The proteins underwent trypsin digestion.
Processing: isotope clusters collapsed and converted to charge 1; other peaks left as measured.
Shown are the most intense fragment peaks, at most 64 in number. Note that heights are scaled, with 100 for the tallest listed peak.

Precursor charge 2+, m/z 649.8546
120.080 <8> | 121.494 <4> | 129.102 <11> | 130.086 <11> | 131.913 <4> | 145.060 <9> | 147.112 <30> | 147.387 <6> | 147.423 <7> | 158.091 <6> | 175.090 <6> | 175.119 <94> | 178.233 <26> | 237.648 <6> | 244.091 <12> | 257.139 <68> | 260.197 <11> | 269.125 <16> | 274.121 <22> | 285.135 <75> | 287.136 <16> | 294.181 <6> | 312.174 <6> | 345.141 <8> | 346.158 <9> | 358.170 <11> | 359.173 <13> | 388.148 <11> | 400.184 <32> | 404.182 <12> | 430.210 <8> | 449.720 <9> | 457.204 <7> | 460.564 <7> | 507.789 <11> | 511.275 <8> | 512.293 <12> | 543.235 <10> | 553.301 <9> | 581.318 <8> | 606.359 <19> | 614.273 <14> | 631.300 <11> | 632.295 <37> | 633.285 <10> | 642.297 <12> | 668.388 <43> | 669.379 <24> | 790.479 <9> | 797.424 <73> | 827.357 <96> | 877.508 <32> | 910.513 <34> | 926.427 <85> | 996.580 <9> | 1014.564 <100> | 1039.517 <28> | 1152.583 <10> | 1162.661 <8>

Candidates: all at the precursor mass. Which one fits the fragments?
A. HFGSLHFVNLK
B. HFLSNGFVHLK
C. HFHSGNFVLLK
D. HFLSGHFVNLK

Answer: C

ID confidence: 99%
Peak annotations:
- 1014.564: y9
- 827.357: b7
- 926.427: b8
- 285.135: b2
- 257.139: a2
- 877.508: y8
- 147.112: y1
- 1039.517: b9
- 404.182: b3-H2O
- 130.086: y1-NH3
- 260.197: y2
- 129.102: y1-H2O
- 507.789: y9^2
- 1152.583: b10
- 790.479: y7
- 145.060: SG internal
- 581.318: y10^2
- 120.080: Imm-F